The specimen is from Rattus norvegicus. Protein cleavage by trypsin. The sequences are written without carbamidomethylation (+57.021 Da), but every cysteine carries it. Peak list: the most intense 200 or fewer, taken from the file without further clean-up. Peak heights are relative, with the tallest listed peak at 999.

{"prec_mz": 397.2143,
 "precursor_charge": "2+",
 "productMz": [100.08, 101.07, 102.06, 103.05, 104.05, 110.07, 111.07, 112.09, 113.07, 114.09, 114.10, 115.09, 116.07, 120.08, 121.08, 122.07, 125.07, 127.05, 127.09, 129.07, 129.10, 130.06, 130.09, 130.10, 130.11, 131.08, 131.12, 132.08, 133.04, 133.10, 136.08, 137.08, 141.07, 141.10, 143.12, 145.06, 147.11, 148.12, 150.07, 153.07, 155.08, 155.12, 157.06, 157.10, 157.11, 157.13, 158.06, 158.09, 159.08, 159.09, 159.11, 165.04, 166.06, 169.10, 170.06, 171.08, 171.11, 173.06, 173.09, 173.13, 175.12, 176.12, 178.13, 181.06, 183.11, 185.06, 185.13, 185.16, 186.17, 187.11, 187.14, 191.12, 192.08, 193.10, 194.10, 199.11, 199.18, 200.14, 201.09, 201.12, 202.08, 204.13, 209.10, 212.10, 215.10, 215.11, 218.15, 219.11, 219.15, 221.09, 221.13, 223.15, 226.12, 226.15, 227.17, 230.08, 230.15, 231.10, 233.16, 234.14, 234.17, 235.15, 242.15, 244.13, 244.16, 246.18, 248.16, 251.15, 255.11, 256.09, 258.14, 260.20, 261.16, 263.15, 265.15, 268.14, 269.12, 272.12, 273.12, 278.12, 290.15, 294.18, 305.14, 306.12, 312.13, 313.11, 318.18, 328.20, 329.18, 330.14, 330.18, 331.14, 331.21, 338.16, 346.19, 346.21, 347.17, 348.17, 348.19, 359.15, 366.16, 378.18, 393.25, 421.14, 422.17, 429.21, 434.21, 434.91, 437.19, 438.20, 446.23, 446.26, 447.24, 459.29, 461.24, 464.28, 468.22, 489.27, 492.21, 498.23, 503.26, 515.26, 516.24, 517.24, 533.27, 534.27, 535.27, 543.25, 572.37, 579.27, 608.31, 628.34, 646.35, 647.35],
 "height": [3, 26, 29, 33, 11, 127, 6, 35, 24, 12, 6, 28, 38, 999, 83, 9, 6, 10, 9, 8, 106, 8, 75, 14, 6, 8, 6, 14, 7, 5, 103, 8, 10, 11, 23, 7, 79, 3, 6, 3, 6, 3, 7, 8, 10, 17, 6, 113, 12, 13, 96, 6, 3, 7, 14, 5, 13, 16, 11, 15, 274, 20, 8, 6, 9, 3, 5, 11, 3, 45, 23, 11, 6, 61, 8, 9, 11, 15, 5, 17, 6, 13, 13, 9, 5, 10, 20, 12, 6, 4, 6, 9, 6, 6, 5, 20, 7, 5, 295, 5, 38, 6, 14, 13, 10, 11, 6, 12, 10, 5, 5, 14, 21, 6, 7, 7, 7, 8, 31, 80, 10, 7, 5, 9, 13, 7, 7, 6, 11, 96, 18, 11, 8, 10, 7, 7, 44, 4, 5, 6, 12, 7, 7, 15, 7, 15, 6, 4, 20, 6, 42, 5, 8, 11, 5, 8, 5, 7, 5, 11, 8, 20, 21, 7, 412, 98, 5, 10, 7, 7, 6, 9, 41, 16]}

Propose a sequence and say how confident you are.
FISVGDR
How sure: firm, 99%

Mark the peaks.
175.12 [y1] | 290.15 [y2] | 347.17 [y3] | 446.23 [y4] | 533.27 [y5] | 646.35 [y6] | 261.16 [b2] | 348.19 [b3] | 157.11 [y1-H2O] | 158.09 [y1-NH3] | 273.12 [y2-NH3] | 330.14 [y3-NH3] | 429.21 [y4-NH3] | 515.26 [y5-H2O] | 516.24 [y5-NH3] | 628.34 [y6-H2O] | 330.18 [b3-H2O] | 233.16 [a2] | 129.10 [internal-VG-CO] | 145.06 [internal-GD-CO] | 157.10 [internal-VG] | 159.11 [internal-SV-CO] | 169.10 [internal-SV-H2O] | 173.06 [internal-GD] | 173.13 [internal-IS-CO] | 183.11 [internal-IS-H2O] | 187.11 [internal-SV] | 201.12 [internal-IS] | 226.12 [internal-SVG-H2O] | 244.13 [internal-SVG] | 272.12 [internal-VGD] | 359.15 [internal-SVGD] | 112.09 [imm(R-NH3)] | 120.08 [imm(F)] | 121.08 [imm(F) isotope] | 176.12 [y1 isotope] | 234.17 [a2 isotope] | 331.14 [y3-NH3 isotope] | 348.17 [y3 isotope] | 447.24 [y4 isotope] | 517.24 [y5-NH3 isotope] | 534.27 [y5 isotope] | 535.27 [y5 2nd isotope] | 647.35 [y6 isotope]

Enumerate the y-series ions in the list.
y1, y2, y3, y4, y5 and y6.